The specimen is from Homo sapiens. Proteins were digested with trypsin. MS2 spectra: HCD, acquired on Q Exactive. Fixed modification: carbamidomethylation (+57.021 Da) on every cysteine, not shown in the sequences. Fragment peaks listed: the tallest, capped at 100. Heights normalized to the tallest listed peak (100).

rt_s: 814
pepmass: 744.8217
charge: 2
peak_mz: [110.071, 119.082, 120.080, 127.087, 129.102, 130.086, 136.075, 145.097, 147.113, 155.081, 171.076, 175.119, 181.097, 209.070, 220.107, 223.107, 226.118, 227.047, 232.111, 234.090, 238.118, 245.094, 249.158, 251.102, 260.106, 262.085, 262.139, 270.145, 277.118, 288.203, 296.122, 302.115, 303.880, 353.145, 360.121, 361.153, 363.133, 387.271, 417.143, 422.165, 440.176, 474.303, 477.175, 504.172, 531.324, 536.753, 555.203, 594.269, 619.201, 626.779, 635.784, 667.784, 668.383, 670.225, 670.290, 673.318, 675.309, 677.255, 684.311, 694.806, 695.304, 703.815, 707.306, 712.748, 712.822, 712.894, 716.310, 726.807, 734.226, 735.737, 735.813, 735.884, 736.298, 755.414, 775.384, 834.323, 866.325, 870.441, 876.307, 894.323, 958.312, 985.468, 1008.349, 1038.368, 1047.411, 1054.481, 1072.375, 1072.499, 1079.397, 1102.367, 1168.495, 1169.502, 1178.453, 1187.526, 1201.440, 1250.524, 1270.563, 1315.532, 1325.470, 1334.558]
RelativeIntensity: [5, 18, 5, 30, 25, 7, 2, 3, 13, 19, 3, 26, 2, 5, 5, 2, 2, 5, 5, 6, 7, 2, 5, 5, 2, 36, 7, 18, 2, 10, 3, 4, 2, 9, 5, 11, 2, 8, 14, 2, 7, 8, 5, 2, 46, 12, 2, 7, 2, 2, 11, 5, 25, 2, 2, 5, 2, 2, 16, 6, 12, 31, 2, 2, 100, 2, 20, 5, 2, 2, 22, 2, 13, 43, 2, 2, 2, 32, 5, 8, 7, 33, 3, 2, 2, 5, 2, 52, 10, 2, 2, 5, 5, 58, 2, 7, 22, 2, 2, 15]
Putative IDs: {"GPM(ox)DSDDSHGSVLR": "99%"}
PTMs: oxidation on M3
Formula: C58H93N19O25S
Intensity explained: 68%
Source protein: ATP-dependent (S)-NAD(P)H-hydrate dehydratase (NAXD, Q8IW45)
Taxon: Homo sapiens
Order not fixed by the main ion series: none
Marked peaks: y1 (175.119) | y2 (288.203) | y3 (387.271) | y4 (474.303) | y5 (531.324) | y6 (668.383) | y7 (755.414) | y8 (870.441) | y9 (985.468) | y10 (1072.499) | y10^2 (536.753) | y11 (1187.526) | y11^2 (594.269) | y12 (1334.558) | y12^2 (667.784) | y13^2 (716.310) | b2 (155.081) | b3 (302.115) | b4 (417.143) | b5 (504.172) | b6 (619.201) | b7 (734.226) | b9 (958.312) | b11 (1102.367) | b12 (1201.440) | y10-18 (1054.481) | y12-64 (1270.563) | y12-64^2 (635.784) | y13-64^2 (684.311) | y13-18^2 (707.306) | b3-64 (238.118) | b4-64 (353.145) | b5-64 (440.176) | b6-64 (555.203) | b7-64 (670.225) | b9-64 (894.323) | b11-64 (1038.368) | b13-64 (1250.524) | a2 (127.087) | precursor-64^2 (712.822) | precursor-18^2 (735.813) | int. PM(ox) (245.094) | int. PM(ox)D (360.121) | Imm-H (110.071)